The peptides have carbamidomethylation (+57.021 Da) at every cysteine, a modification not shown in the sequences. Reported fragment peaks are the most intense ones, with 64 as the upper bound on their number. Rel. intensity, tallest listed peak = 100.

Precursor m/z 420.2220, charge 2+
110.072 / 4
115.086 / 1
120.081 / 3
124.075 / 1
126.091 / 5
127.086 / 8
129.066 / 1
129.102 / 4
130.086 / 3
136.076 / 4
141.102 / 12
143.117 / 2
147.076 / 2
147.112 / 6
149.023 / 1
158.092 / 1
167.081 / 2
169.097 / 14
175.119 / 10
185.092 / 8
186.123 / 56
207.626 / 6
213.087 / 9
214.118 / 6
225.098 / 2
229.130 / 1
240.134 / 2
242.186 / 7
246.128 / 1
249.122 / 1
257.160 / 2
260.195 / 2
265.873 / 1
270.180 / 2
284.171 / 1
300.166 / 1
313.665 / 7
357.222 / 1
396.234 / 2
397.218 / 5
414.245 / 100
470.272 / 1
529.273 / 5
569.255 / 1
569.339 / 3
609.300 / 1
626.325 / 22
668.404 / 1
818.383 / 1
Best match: NVPDPAAR, probability 0.98
Theoretical neutral mass: 838.4297 Da
Error: -0.3 ppm
Explained intensity: 79%
Backbone bonds with an ion: 4 of 7
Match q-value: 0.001
Measured neutral mass: 838.429 Da
Explained peaks:
110.072 / 4 n/a
115.086 / 1 n/a
120.081 / 3 n/a
124.075 / 1 n/a
126.091 / 5 n/a
127.086 / 8 n/a
129.066 / 1 n/a
129.102 / 4 n/a
130.086 / 3 n/a
136.076 / 4 n/a
141.102 / 12 int(PA-CO)
143.117 / 2 n/a
147.076 / 2 n/a
147.112 / 6 n/a
149.023 / 1 n/a
158.092 / 1 y1-NH3
167.081 / 2 n/a
169.097 / 14 int(PA)
175.119 / 10 y1
185.092 / 8 int(PD-CO)
186.123 / 56 a2
207.626 / 6 y4^2
213.087 / 9 int(PD)
214.118 / 6 b2
225.098 / 2 n/a
229.130 / 1 y2-NH3
240.134 / 2 int(PAA)
242.186 / 7 n/a
246.128 / 1 n/a
249.122 / 1 n/a
257.160 / 2 n/a
260.195 / 2 n/a
265.873 / 1 n/a
270.180 / 2 n/a
284.171 / 1 n/a
300.166 / 1 y3-NH3
313.665 / 7 y6^2
357.222 / 1 n/a
396.234 / 2 y4-H2O
397.218 / 5 y4-NH3
414.245 / 100 y4
470.272 / 1 n/a
529.273 / 5 y5
569.255 / 1 n/a
569.339 / 3 n/a
609.300 / 1 y6-NH3
626.325 / 22 y6
668.404 / 1 n/a
818.383 / 1 n/a

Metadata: The protein sample was treated with trypsin for digestion. Measured on Q Exactive (HCD).